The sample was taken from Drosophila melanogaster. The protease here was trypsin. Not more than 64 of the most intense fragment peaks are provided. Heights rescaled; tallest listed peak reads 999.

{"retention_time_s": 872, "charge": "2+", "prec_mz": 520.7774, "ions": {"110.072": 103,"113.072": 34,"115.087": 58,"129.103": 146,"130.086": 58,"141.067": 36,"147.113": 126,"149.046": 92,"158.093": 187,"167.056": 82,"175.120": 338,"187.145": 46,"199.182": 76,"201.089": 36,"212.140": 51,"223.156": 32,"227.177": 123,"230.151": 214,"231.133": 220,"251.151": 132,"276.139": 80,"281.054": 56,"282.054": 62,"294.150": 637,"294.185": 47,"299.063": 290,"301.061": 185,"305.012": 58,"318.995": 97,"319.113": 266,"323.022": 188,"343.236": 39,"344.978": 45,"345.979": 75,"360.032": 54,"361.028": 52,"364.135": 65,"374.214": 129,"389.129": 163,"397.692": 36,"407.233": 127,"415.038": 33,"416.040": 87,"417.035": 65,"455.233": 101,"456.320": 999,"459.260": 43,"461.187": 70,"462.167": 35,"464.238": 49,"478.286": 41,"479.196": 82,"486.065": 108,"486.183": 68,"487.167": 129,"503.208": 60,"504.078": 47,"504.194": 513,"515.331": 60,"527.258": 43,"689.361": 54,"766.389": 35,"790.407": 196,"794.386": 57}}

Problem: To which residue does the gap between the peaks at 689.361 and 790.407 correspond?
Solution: Here the gap is 101.046, a match for threonine (T) with its residue mass of 101.048.

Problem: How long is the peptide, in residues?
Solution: The peptide is 9 residues long.

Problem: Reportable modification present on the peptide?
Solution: Negative.

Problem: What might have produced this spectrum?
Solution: LHTEVSQAR, probability 0.98

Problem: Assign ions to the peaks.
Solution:
* 175.120 = y1
* 790.407 = y7
* 158.093 = y1-NH3
* 251.151 = b2
* 374.214 = y3
* 110.072 = imm(H)
* 455.233 = y8-H2O(2+)
* 689.361 = y6
* 464.238 = y8(2+)
* 223.156 = a2